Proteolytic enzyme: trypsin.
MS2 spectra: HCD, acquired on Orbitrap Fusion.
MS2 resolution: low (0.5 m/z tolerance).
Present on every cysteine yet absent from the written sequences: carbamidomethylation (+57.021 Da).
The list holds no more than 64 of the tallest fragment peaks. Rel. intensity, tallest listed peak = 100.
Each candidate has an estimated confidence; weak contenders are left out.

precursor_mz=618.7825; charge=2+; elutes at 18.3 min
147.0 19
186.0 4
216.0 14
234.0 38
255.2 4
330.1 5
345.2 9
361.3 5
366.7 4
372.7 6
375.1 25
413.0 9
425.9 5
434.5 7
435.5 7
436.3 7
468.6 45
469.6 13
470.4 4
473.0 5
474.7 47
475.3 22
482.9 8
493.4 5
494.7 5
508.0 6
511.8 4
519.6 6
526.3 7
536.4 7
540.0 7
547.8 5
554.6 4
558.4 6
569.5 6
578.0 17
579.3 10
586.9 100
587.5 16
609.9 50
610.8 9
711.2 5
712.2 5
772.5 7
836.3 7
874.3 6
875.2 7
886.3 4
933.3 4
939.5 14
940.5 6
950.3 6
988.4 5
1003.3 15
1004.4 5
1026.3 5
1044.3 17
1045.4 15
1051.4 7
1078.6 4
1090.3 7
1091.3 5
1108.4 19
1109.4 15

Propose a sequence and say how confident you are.
KGTNYM[Oxidation]YESK - 0.99

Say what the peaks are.
y1 at 147.0; b2 at 186.0; y2-H2O at 216.0; y2 at 234.0; y3-H2O at 345.2; p-H2O 2+ at 609.9; b6 at 711.2; y6 at 836.3; b7 at 874.3; y7-NH3 at 933.3; y7 at 950.3; b8 at 1003.3; b8 isotope at 1004.4; y8 at 1051.4; y9 at 1108.4; y9 isotope at 1109.4

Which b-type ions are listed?
b2, b6, b7 and b8.